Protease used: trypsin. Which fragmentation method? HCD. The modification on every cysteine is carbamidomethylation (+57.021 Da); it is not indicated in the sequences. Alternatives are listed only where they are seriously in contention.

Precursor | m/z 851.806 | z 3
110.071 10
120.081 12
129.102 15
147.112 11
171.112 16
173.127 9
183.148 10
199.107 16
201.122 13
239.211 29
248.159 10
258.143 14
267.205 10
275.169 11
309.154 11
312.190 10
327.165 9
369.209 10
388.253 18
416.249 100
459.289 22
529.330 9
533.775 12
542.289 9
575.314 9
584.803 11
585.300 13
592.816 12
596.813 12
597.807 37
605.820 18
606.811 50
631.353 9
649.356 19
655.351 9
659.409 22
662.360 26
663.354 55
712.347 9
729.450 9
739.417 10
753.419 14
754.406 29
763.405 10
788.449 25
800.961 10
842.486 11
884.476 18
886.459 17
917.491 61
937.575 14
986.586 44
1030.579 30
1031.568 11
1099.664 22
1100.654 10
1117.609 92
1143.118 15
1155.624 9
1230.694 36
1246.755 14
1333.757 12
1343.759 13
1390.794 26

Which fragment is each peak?
110.071 -> immonium H | 129.102 -> y1-H2O | 147.112 -> y1 | 258.143 -> y2-NH3 | 275.169 -> y2 | 309.154 -> PTQ-H2O internal | 327.165 -> PTQ internal | 388.253 -> y3 | 459.289 -> y4 | 596.813 -> b10-H2O^2 | 605.820 -> b10^2 | 659.409 -> y6 | 662.360 -> b11^2 | 753.419 -> b13-H2O^2 | 788.449 -> y7 | 884.476 -> b7 | 917.491 -> y8 | 1030.579 -> y9 | 1117.609 -> y10 | 1143.118 -> y20^2 | 1230.694 -> y11 | 1343.759 -> y12

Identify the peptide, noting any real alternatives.
(ac)-LLPLHHMPTQLLSIEESLALQK
Match confidence: 0.99

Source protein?
DNA-directed RNA polymerase II subunit GRINL1A (POLR2M, P0CAP2), residues 293 to 314.

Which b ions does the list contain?
b7, b10 and b11.